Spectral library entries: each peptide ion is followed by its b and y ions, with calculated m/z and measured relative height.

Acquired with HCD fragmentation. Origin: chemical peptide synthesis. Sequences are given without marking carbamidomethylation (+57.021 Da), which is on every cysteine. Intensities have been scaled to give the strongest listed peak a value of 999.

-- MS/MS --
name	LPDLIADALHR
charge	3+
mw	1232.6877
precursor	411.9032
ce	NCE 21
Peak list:
156.593; I=19 [y2^2+]
175.119; I=38 [y1]
211.144; I=62 [b2]
213.135; I=33 [y3^2+]
248.653; I=101 [y4^2+]
306.167; I=38 [y5^2+]
312.178; I=126 [y2]
326.171; I=142 [b3]
341.685; I=53 [y6^2+]
398.227; I=83 [y7^2+]
425.262; I=83 [y3]
439.255; I=90 [b4]
454.769; I=86 [y8^2+]
496.299; I=72 [y4]
512.283; I=273 [y9^2+]
530.295; I=2 [b10^2+]
552.339; I=42 [b5]
560.809; I=999 [y10^2+]
611.326; I=103 [y5]
623.376; I=15 [b6]
682.363; I=219 [y6]
738.403; I=47 [b7]
795.447; I=71 [y7]
809.440; I=28 [b8]
908.531; I=22 [y8]
922.524; I=2 [b9]
1023.558; I=13 [y9]

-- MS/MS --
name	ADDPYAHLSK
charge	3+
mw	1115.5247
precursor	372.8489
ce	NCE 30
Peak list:
147.113; I=539 [y1]
187.071; I=489 [b2]
234.145; I=230 [y2]
302.098; I=26 [b3]
347.229; I=268 [y3]
359.698; I=99 [y6^2+]
408.224; I=999 [y7^2+]
465.738; I=32 [y8^2+]
484.288; I=264 [y4]
555.325; I=734 [y5]
718.388; I=663 [y6]
815.441; I=305 [y7]

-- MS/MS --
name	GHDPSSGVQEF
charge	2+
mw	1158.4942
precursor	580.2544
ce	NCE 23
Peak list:
166.086; I=490 [y1]
195.088; I=38 [b2]
295.129; I=338 [y2]
310.115; I=81 [b3]
319.630; I=16 [b7^2+]
369.164; I=191 [b8^2+]
407.167; I=25 [b4]
423.187; I=300 [y3]
433.194; I=367 [b9^2+]
494.199; I=109 [b5]
497.715; I=999 [b10^2+]
522.256; I=16 [y4]
579.277; I=29 [y5]
581.231; I=91 [b6]
638.253; I=176 [b7]
666.309; I=39 [y6]
737.321; I=981 [b8]
753.341; I=6 [y7]
850.394; I=32 [y8]
865.380; I=987 [b9]
965.421; I=12 [y9]
994.422; I=407 [b10]

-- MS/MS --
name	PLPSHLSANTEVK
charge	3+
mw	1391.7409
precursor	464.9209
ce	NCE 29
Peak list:
147.113; I=258 [y1]
211.144; I=323 [b2]
246.181; I=131 [y2]
266.648; I=105 [b5^2+]
323.190; I=34 [b6^2+]
431.237; I=65 [y8^2+]
499.767; I=253 [y9^2+]
509.769; I=43 [b10^2+]
532.288; I=71 [b5]
543.283; I=134 [y10^2+]
590.314; I=71 [y5]
591.809; I=999 [y11^2+]
648.351; I=188 [y12^2+]
661.352; I=86 [y6]
748.384; I=258 [y7]
861.468; I=107 [y8]

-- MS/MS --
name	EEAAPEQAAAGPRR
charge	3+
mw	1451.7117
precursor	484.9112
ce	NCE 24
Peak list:
175.119; I=4 [y1]
243.151; I=1 [y4^2+]
259.092; I=28 [b2]
314.188; I=1 [y6^2+]
330.130; I=16 [b3]
349.706; I=8 [y7^2+]
401.167; I=6 [b4]
413.736; I=25 [y8^2+]
478.257; I=24 [y9^2+]
526.783; I=999 [y10^2+]
556.331; I=1 [y5]
562.302; I=98 [y11^2+]
597.821; I=203 [y12^2+]
662.342; I=10 [y13^2+]

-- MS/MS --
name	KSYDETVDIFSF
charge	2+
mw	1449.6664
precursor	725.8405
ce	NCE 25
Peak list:
166.086; I=322 [y1]
216.134; I=9 [b2]
253.118; I=999 [y2]
379.198; I=11 [b3]
400.187; I=220 [y3]
412.195; I=9 [b7^2+]
469.709; I=126 [b8^2+]
494.225; I=32 [b4]
513.271; I=13 [y4]
526.251; I=130 [b9^2+]
599.785; I=73 [b10^2+]
623.267; I=50 [b5]
628.298; I=21 [y5]
643.301; I=173 [b11^2+]
724.315; I=47 [b6]
727.366; I=6 [y6]
823.383; I=142 [b7]
828.414; I=7 [y7]
938.410; I=439 [b8]
1051.494; I=806 [b9]
1198.563; I=567 [b10]
1285.595; I=104 [b11]

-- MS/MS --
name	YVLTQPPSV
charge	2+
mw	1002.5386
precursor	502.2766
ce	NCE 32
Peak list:
118.086; I=165 [y1]
205.118; I=161 [y2]
263.139; I=351 [b2]
302.171; I=278 [y3]
376.223; I=93 [b3]
399.224; I=999 [y4]
477.271; I=59 [b4]
605.329; I=71 [b5]

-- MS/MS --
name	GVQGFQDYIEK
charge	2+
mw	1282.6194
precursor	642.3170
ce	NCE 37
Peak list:
147.113; I=833 [y1]
157.097; I=999 [b2]
276.155; I=996 [y2]
285.156; I=268 [b3]
342.177; I=152 [b4]
389.239; I=782 [y3]
398.198; I=15 [y6^2+]
471.732; I=26 [y7^2+]
489.246; I=16 [b5]
552.303; I=888 [y4]
667.330; I=776 [y5]
795.388; I=334 [y6]
942.457; I=214 [y7]
999.478; I=658 [y8]
1127.537; I=65 [y9]

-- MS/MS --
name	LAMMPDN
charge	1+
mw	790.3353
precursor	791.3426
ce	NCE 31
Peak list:
133.061; I=7 [y1]
185.128; I=44 [b2]
248.088; I=37 [y2]
316.169; I=293 [b3]
345.140; I=999 [y3]
447.209; I=37 [b4]
476.181; I=137 [y4]
544.262; I=5 [b5]
607.221; I=21 [y5]
659.289; I=13 [b6]

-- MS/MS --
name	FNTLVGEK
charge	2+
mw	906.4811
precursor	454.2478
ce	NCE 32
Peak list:
147.113; I=271 [y1]
262.119; I=436 [b2]
273.168; I=11 [y5^2+]
276.155; I=113 [y2]
323.692; I=3 [y6^2+]
333.177; I=999 [y3]
363.166; I=110 [b3]
432.245; I=922 [y4]
476.250; I=7 [b4]
545.329; I=321 [y5]
646.377; I=773 [y6]
760.420; I=450 [y7]

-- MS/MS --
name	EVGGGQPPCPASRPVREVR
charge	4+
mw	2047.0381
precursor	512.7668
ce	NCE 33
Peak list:
175.119; I=21 [y1]
229.118; I=28 [b2]
274.187; I=59 [y2]
378.230; I=9 [y6^2+]
389.563; I=11 [y10^3+]
403.230; I=4 [y3]
442.907; I=35 [y11^3+]
475.258; I=264 [y12^3+]
507.609; I=999 [y13^3+]
569.302; I=19 [y15^3+]
583.841; I=102 [y10^2+]
588.309; I=32 [y16^3+]
607.316; I=260 [y17^3+]
625.316; I=8 [b18^3+]
640.339; I=8 [y18^3+]
663.857; I=40 [y11^2+]
712.383; I=220 [y12^2+]
755.452; I=7 [y6]
760.909; I=280 [y13^2+]

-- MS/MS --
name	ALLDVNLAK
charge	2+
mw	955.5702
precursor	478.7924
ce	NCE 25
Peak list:
147.113; I=15 [y1]
185.128; I=417 [b2]
218.150; I=22 [y2]
298.213; I=41 [b3]
331.234; I=12 [y3]
386.732; I=123 [y7^2+]
413.239; I=19 [b4]
443.274; I=47 [y8^2+]
445.277; I=43 [y4]
512.308; I=4 [b5]
544.345; I=117 [y5]
626.351; I=16 [b6]
659.372; I=421 [y6]
739.435; I=5 [b7]
772.456; I=999 [y7]
885.540; I=18 [y8]

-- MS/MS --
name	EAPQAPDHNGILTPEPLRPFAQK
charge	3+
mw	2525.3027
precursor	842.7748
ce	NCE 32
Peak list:
147.113; I=112 [y1]
201.087; I=67 [b2]
275.171; I=47 [y2]
426.198; I=57 [b4]
478.787; I=229 [y8^2+]
497.235; I=108 [b5]
565.765; I=73 [b11^2+]
590.330; I=79 [y5]
591.835; I=588 [y10^2+]
622.307; I=55 [b12^2+]
642.359; I=190 [y11^2+]
834.405; I=75 [b16^2+]
909.505; I=165 [y16^2+]
956.568; I=575 [y8]
1015.545; I=452 [y18^2+]
1017.438; I=65 [b10]
1051.063; I=237 [y19^2+]
1085.610; I=104 [y9]
1091.058; I=64 [b20^2+]
1126.577; I=63 [b21^2+]
1130.522; I=77 [b11]
1163.619; I=160 [y21^2+]
1182.663; I=999 [y10]
1243.607; I=78 [b12]
1283.711; I=194 [y11]
1344.654; I=68 [b13]
1396.795; I=161 [y12]
1566.900; I=50 [y14]

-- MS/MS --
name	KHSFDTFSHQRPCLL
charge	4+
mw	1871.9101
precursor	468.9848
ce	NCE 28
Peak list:
132.102; I=703 [y1]
177.100; I=14 [b3^2+]
245.186; I=92 [y2]
250.634; I=72 [b4^2+]
266.161; I=111 [b2]
308.148; I=252 [b5^2+]
353.193; I=59 [b3]
358.672; I=33 [b6^2+]
363.170; I=114 [b9^3+]
432.206; I=42 [b7^2+]
457.890; I=122 [b11^3+]
458.559; I=24 [y11^3+]
462.248; I=136 [y7^2+]
500.262; I=50 [b4]
502.269; I=82 [y4]
505.764; I=206 [y8^2+]
507.582; I=110 [y12^3+]
543.584; I=999 [b13^3+]
544.251; I=459 [b9^2+]
579.298; I=322 [y9^2+]
581.279; I=571 [b14^3+]
582.279; I=102 [y14^3+]
608.281; I=38 [b10^2+]
615.289; I=49 [b5]
629.822; I=491 [y10^2+]
658.370; I=96 [y5]
687.335; I=545 [y11^2+]
760.869; I=50 [y12^2+]
786.429; I=180 [y6]
814.873; I=157 [b13^2+]
1010.520; I=28 [y8]